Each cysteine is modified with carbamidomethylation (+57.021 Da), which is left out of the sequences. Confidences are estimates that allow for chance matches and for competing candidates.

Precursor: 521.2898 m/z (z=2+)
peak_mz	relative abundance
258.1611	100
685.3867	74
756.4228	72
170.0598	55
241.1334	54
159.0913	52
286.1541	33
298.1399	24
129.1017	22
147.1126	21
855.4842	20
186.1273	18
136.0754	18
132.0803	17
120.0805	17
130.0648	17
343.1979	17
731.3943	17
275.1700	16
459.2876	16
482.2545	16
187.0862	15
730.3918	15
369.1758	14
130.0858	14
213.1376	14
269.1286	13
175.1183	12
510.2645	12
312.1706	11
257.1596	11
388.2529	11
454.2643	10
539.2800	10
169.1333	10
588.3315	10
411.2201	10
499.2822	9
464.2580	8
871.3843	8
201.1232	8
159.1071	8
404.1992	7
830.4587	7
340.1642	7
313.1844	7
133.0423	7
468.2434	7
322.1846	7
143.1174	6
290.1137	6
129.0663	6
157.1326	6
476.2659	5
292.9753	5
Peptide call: WVAPEALQK - near certain, 99%
PTMs: none | Monoisotopic mass: 1040.5655 Da | Bonds covered: 8 of 8 | Taxon: Homo sapiens | Measured neutral mass: 1040.565 Da | Specificity: one end was not made by the enzyme
Assigned peaks: y1-H2O = 129.1017 | y1-NH3 = 130.0858 | y1 = 147.1126 | Imm-W = 159.0913 | y2-H2O = 257.1596 | a2 = 258.1611 | y2 = 275.1700 | b2 = 286.1541 | int(APE) = 298.1399 | int(ALQ) = 313.1844 | y6 2+ = 343.1979 | int(APEA) = 369.1758 | y3 = 388.2529 | int(PEAL) = 411.2201 | y4 = 459.2876 | int(PEALQ) = 539.2800 | y5 = 588.3315 | y6 = 685.3867 | y7 = 756.4228 | y8 = 855.4842

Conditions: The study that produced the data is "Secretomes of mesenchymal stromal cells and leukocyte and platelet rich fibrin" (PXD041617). Sample source (organism): Homo sapiens. The sample: material: L-PRF conditioned medium; extract: conditioned medium, 3 kDa ultrafiltration. The digesting enzyme was trypsin. The instrument in this experiment was LTQ Orbitrap Elite; ions were fragmented by HCD.